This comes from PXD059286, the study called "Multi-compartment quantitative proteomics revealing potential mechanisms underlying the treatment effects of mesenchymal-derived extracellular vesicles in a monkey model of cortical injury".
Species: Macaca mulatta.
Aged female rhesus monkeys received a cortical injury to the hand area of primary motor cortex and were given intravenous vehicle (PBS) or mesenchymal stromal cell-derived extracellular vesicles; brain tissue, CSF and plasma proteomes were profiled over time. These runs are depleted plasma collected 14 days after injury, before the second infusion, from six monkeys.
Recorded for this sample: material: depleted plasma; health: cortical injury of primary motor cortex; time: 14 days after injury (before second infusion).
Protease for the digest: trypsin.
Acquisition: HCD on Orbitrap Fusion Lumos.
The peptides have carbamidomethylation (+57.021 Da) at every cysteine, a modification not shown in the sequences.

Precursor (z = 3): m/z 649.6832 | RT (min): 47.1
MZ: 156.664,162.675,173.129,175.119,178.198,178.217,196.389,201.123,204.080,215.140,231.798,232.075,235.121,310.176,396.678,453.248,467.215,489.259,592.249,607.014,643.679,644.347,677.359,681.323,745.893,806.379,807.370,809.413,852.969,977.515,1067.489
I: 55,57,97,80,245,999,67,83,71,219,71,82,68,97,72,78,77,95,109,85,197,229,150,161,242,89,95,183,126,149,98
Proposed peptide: EITIHTKFPAKDVYER
Est. probability: 90%
PTMs: none; Elemental formula: C89H139N23O26; Theoretical neutral mass: 1946.0262 Da; Bonds covered: 7 of 15; Protein's organism: Macaca mulatta
Marked peaks: 175.119 is y1; 215.140 is a2; 453.248 is internal TIHT; 489.259 is y8 2+; 643.679 is p-H2O 3+; 677.359 is y11 2+; 681.323 is y5; 745.893 is y12 2+; 809.413 is y6; 852.969 is y14 2+; 977.515 is y8